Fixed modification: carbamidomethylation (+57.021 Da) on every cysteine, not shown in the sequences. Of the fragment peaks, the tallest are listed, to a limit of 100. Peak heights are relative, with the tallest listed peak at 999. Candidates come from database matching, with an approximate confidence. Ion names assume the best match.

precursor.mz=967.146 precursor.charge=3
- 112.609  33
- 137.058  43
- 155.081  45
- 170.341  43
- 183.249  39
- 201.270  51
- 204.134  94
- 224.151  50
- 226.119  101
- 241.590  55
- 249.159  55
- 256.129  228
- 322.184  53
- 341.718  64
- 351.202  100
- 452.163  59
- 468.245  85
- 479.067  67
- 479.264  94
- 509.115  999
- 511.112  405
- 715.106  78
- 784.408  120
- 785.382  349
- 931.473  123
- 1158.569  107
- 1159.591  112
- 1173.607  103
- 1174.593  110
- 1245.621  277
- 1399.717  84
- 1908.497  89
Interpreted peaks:
785.38  b7+
1245.62  b11+
256.13  internal PGT
931.47  y9+
784.41  y8+
1158.57  b10+
1173.61  y11+
351.20  y3+
204.13  y2+
479.26  y5+
1399.72  b13+
Sequences that fit:
- IPPDAYQPYLSPGTPQ[Deamidated]LEFSAFGAFGK | 0.85
Modified residues: deamidation on Q16
Formula: C138H195N29O40
Monoisotopic mass: 2898.4116 Da
Backbone bonds with an ion: 10 of 26
From protein: Mitotic interactor and substrate of PLK1 (MISP, Q8IVT2)
Organism: Homo sapiens
Measured neutral mass: 2898.416 Da
Stretches of unproven order: I1-Q7, P8-L10, P12-G13, T14-Q16, L17-E18, S20-F22, G23-A24, G26-K27

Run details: Material from Homo sapiens was analysed. Protease: trypsin. The experiment used HCD for fragmentation.